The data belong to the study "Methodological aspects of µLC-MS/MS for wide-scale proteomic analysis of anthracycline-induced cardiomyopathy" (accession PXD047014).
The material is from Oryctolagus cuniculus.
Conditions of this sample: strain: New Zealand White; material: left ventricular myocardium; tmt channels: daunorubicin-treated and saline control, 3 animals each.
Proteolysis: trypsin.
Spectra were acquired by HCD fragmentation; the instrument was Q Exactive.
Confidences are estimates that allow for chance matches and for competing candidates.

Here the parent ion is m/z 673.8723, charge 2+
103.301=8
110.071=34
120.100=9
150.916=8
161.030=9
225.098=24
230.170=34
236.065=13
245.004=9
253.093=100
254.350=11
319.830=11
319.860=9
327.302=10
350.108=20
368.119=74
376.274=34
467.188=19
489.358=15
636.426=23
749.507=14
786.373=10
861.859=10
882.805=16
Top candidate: DHDVMLFLK(tmt) (0.99)
PTMs: a TMT 6/10/11-plex tag on K9; Precursor mass error: +2.5 ppm; Bond coverage: 7 of 8; From protein: Ubiquitin carboxyl-terminal hydrolase 7 (USP7, U3KNR1); Species: Oryctolagus cuniculus
Fragment matches:
103.301=8 = ?
110.071=34 = imm(H)
120.100=9 = ?
150.916=8 = ?
161.030=9 = ?
225.098=24 = a2
230.170=34 = cleaved tag
236.065=13 = ?
245.004=9 = ?
253.093=100 = b2
254.350=11 = ?
319.830=11 = ?
319.860=9 = ?
327.302=10 = ?
350.108=20 = b3-18
368.119=74 = b3
376.274=34 = y1
467.188=19 = b4
489.358=15 = y2
636.426=23 = y3
749.507=14 = y4
786.373=10 = ?
861.859=10 = ?
882.805=16 = ?